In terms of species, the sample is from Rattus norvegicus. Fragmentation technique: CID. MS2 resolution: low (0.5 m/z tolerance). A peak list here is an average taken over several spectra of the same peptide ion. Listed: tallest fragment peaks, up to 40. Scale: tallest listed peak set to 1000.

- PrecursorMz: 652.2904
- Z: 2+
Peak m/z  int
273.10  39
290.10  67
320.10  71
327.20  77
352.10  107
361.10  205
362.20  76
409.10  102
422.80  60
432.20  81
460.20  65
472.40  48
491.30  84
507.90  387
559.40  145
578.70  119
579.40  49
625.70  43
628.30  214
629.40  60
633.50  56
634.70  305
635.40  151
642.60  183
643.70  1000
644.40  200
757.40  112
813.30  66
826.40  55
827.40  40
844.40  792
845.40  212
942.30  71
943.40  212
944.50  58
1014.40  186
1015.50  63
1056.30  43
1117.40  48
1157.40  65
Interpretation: WCAVSEHENTK (confident, 99%)
Molecular formula: C55H82N16O19S | Calculated mass: 1302.5663 Da | Matched intensity: 75% | Cleavages seen: 10 of 10 | Protein match: Serotransferrin (Tf, P12346) | Position in protein: 27-37
Identified fragments: 643.70 [precursor-H2O++], 844.40 [y7], 507.90 [y9++], 628.30 [y5], 845.40 [y7 iso1], 943.40 [y8], 361.10 [b3], 1014.40 [y9], 559.40 [y10++], 757.40 [y6], 491.30 [y4], 432.20 [a4], 362.20 [y3], 942.30 [b8], 290.10 [b2], 813.30 [b7], 460.20 [b4], 1157.40 [b10], 1015.50 [y9 iso1], 422.80 [y7++], 629.40 [y5 iso1], 944.50 [y8 iso1], 826.40 [y7-H2O], 472.40 [y8++], 1117.40 [y10], 1056.30 [b9], 273.10 [b2-NH3]